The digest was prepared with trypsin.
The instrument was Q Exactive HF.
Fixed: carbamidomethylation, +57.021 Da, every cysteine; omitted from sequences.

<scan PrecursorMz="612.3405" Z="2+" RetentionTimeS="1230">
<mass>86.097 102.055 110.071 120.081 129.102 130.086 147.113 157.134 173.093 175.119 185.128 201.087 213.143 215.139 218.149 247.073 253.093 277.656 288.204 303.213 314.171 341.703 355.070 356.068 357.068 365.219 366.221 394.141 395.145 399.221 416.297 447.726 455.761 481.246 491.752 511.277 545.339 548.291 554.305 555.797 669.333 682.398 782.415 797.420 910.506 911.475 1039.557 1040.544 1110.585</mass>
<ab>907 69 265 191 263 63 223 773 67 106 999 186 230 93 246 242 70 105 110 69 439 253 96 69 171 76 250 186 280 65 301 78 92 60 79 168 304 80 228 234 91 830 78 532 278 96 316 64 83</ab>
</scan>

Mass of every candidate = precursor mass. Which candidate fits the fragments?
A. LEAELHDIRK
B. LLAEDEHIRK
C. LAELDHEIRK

Chosen: C (LAELDHEIRK). The b and y ions that match come to 8 for A, 9 for B and 15 for C.

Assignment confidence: 99%
Assignments: imm(L/I) (86.097), imm(E) (102.055), imm(H) (110.071), y1-H2O+ (129.102), y1-NH3+ (130.086), y1+ (147.113), a2+ (157.134), AE-CO internal (173.093), b2+ (185.128), AE internal (201.087), DH internal (253.093), y2+ (303.213), b3+ (314.171), y5++ (341.703), y6++ (399.221), y3+ (416.297), y7++ (455.761), y8-H2O++ (511.277), y4+ (545.339), y9++ (555.797), y5+ (682.398), y6+ (797.420), y7+ (910.506), y8+ (1039.557), y9+ (1110.585)